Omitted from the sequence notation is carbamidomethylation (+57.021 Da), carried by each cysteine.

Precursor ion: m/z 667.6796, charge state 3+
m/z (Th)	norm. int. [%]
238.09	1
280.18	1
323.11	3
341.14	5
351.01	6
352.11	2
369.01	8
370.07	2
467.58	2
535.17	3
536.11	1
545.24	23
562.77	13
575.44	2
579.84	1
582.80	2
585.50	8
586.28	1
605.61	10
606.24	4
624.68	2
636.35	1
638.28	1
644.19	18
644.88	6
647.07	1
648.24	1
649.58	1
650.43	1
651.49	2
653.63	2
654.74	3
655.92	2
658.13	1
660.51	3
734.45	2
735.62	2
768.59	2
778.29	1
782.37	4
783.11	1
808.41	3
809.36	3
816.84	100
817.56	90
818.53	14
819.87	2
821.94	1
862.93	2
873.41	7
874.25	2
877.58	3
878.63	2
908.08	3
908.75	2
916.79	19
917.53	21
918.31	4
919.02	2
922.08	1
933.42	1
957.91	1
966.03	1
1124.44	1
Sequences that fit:
  APSIPSAEVTDRVQSTAGSK [fairly confident, 90%]
Modified residues: none
Monoisotopic mass: 2000.0174 Da
Precursor mass error: -0.2 ppm
Explained intensity: 40%
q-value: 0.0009
Precursor neutral mass: 2000.017 Da
Interpreted peaks:
y16 3+ 545.24
y11 2+ 575.44
y19 3+ 644.19
y15 2+ 768.59
y16 2+ 816.84
y17 2+ 873.41
y18-H2O 2+ 908.08
y18 2+ 916.79

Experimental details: Peptides were generated by digestion with trypsin. Spectrometer: LTQ Orbitrap. MS2 resolution: low (0.5 m/z tolerance).